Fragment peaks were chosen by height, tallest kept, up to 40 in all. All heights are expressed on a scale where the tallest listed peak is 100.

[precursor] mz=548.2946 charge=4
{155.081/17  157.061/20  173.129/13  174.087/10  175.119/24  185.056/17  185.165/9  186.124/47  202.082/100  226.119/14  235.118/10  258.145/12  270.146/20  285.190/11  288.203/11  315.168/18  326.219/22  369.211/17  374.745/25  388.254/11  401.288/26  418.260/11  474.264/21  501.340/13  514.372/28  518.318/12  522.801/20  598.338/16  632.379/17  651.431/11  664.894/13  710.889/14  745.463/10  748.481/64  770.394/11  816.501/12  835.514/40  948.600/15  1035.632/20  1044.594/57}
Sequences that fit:
1. MKLFYSPGAC(cam)SLSPHIILR [very high, 99%]
PTMs: carbamidomethylation on C10
Elemental formula: C100H160N26O25S2
Explained intensity: 48%
Bond coverage: 11 of 18
Order taken from the database: M1-S6, P7-A9
Fragment assignments: 155.081 = internal-PG | 175.119 = y1 | 226.119 = internal-PGA | 235.118 = internal-PH | 288.203 = y2 | 326.219 = y5++ | 374.745 = y6++ | 401.288 = y3 | 418.260 = y7++ | 474.264 = y13+++ | 514.372 = y4 | 518.318 = y9++ | 598.338 = y10++ | 651.431 = y5 | 710.889 = y13++ | 748.481 = y6 | 770.394 = b6 | 835.514 = y7 | 948.600 = y8 | 1035.632 = y9

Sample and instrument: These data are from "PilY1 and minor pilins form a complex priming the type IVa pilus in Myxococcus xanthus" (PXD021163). The analysed material came from Myxococcus xanthus DK 1622. Proteolytic enzyme: trypsin. Acquired on Q Exactive.